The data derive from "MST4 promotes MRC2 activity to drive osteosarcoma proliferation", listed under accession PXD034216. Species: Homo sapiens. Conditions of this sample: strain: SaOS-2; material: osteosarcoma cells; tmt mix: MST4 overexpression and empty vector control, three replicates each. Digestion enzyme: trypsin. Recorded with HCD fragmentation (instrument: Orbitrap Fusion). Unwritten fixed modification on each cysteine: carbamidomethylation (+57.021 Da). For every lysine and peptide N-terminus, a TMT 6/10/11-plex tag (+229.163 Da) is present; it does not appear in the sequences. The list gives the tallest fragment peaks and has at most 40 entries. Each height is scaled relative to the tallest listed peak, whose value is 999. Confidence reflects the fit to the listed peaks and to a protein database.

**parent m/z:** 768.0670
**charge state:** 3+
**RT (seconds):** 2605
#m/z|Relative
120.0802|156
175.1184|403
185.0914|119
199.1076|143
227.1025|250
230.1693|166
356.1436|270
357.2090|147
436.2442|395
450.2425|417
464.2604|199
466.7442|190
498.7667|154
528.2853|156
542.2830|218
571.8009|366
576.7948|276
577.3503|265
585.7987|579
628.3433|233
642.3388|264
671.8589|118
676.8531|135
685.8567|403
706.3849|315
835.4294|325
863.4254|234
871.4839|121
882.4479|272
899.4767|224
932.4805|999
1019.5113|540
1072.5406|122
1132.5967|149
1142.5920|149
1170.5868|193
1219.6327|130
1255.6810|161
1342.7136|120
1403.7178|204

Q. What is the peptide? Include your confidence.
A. {"TRPEGEPSSLSPEELAFAR": "near certain, 99%"}

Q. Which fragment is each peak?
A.
175.1184: y1
464.2604: y4
706.3849: y6
835.4294: y7
932.4805: y8
466.7442: y8++
1019.5113: y9
1132.5967: y10
1219.6327: y11
1403.7178: y13
357.2090: b4++
899.4767: b6
450.2425: b6++
498.7667: b7++
542.2830: b8++
1170.5868: b9
585.7987: b9++
642.3388: b10++
685.8567: b11++
863.4254: b14++
882.4479: b6-NH3
576.7948: b9-H2O++
676.8531: b11-H2O++
871.4839: a6
1142.5920: a9
185.0914: int. PS
199.1076: int. PE-CO
227.1025: int. PE
356.1436: int. PEE
120.0802: immonium F
230.1693: whole tag

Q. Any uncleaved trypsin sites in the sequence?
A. Zero.

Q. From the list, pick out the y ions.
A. y1, y4, y6, y7, y8, y9, y10, y11 and y13.

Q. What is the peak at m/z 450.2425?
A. The peak at m/z 450.2425 comes from b6++, that is, the first 6 residues (TRPEGE), charge 2+.

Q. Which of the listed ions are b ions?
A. b4, b6, b7, b8, b9, b10, b11 and b14.